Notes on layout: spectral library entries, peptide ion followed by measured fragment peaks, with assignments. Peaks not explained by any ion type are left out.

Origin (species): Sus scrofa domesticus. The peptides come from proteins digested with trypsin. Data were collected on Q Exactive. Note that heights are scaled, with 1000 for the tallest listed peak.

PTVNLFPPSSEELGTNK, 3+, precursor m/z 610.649
[
102.055  47 [immonium E]
120.081  1000 [immonium F]
129.102  338 [y1-H2O]
130.086  64 [y1-NH3]
147.113  100 [y1]
171.113  75 [a2]
181.097  102 [b2-H2O]
199.108  79 [b2]
200.139  47 [int(NL-CO)]
214.118  60 [int(VN)]
228.134  64 [int(NL)]
244.129  43 [y2-NH3]
261.157  121 [y2]
280.165  91 [b3-H2O]
282.145  60 [int(PPS)]
298.175  51 [b3]
327.202  46 [int(VNL)]
362.204  42 [y3]
375.203  85 [int(NLF)]
412.219  273 [b4]
419.225  141 [y4]
497.309  120 [a5]
507.295  79 [b5-H2O]
508.279  54 [b5-NH3]
525.303  312 [b5]
531.261  85 [y10++]
532.311  104 [y5]
570.779  65 [y11-H2O++]
579.785  244 [y11++]
627.261  50 [int(PPSSEE)]
644.380  63 [a6]
661.352  71 [y6]
672.373  111 [b6]
790.395  41 [y7]
877.427  80 [y8]
946.445  48 [y9-H2O]
964.457  100 [y9]
1043.499  62 [y10-H2O]
1061.511  224 [y10]
1158.569  75 [y11]
]
Conf.: 99%

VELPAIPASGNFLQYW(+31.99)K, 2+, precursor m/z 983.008
[
101.071  58 [immonium Q]
102.055  66 [immonium E]
120.081  188 [immonium F]
129.102  118 [y1-H2O]
136.076  139 [immonium Y]
141.102  167 [int(PA-CO)]
147.112  51 [y1]
169.097  793 [int(PA)]
201.123  166 [a2]
211.144  96 [int(LP)]
229.118  440 [b2]
282.181  521 [int(LPA)]
342.202  163 [b3]
365.180  45 [y2]
411.221  67 [int(ELPA)]
482.298  71 [a5]
510.293  351 [b5]
528.245  98 [y3]
574.262  60 [int(PASGNF)]
595.380  77 [a6]
623.377  86 [b6]
639.275  78 [y4-NH3]
656.304  108 [y4]
671.824  133 [y11++]
769.391  102 [y5]
916.455  70 [y6]
1174.550  143 [y9]
1245.593  75 [y10]
1324.638  66 [y11-H2O]
1325.617  77 [y11-NH3]
1342.642  1000 [y11]
1623.812  56 [y14]
]
Conf.: 90%